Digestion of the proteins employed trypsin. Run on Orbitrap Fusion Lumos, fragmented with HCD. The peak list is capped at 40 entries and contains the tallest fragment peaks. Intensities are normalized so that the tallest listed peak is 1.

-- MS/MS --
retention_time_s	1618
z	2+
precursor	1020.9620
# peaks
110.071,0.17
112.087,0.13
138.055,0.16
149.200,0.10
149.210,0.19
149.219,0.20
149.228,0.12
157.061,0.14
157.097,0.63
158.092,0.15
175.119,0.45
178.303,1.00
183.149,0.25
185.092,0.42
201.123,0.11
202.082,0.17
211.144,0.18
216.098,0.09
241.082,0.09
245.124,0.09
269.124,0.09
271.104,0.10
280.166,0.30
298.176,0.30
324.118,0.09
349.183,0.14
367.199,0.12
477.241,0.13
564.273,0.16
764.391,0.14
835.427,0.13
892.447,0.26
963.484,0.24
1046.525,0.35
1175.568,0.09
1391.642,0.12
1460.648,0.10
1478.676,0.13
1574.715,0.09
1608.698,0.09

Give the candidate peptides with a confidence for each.
SPLSNSSEEM(ox)AGASLSGASSR (0.99)

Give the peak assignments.
112.09 imm(R-NH3)
157.10 a2
158.09 y1-NH3
175.12 y1
183.15 int(PL-CO)
185.09 b2
201.12 int(LS)
202.08 int(SN)
211.14 int(PL)
216.10 int(GAS)
245.12 y2-NH3
280.17 b3-H2O
298.18 b3
349.18 y3
367.20 b4-H2O
477.24 y5
564.27 y6
764.39 y8
835.43 y9
892.45 y10
963.48 y11
1046.53 y12-CH4SO
1175.57 y13-CH4SO
1391.64 y15-CH4SO
1478.68 y16-CH4SO

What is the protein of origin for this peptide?
PDZ and LIM domain protein Zasp (O3P69_013576, A0AAW0SQH9), residues 155 to 175.

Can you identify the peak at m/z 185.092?
Ion b2 is the peak at m/z 185.092: the first 2 residues (SP), charge 1+.